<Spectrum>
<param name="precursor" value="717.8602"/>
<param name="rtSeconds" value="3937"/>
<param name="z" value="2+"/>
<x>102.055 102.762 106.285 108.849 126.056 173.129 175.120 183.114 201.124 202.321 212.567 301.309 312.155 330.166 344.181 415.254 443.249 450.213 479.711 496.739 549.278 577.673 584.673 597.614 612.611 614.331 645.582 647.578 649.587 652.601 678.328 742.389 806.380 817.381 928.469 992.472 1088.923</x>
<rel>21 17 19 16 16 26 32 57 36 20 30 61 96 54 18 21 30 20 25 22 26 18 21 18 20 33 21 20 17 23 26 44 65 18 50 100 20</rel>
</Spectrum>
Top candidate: VTEIWQEVM(ox)QR, secure, 99%
Chemical formula: C62H99N17O20S
Mass error: +6.0 ppm
Backbone bonds with an ion: 8 of 10
Protein: Extracellular superoxide dismutase [Cu-Zn] (SOD3, P08294)
Protein positions: 42-52
Taxon: Homo sapiens
Residues the ladder does not order: V1-T2, M9-Q10
Fragment annotation:
m/z 175.12: y1
m/z 450.21: y3
m/z 549.28: y4
m/z 678.33: y5
m/z 806.38: y6
m/z 992.47: y7
m/z 496.74: y7 2+
m/z 201.12: b2
m/z 330.17: b3
m/z 443.25: b4
m/z 614.33: y5-CH4SO
m/z 742.39: y6-CH4SO
m/z 928.47: y7-CH4SO
m/z 183.11: b2-H2O
m/z 312.16: b3-H2O
m/z 173.13: a2
m/z 415.25: a4
m/z 344.18: int TEI
m/z 102.06: immonium E

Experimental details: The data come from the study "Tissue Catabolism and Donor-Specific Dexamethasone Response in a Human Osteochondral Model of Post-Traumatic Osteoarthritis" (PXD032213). Organism(s): Homo sapiens. Sample details: material: articular cartilage; clinical group: normal (Collins grade 0-1); treatment: no treatment; time: 21 days culture; medium: low-glucose phenol red-free DMEM. Proteins were digested with trypsin. The instrument in this experiment was Q Exactive HF-X; ions were fragmented by HCD.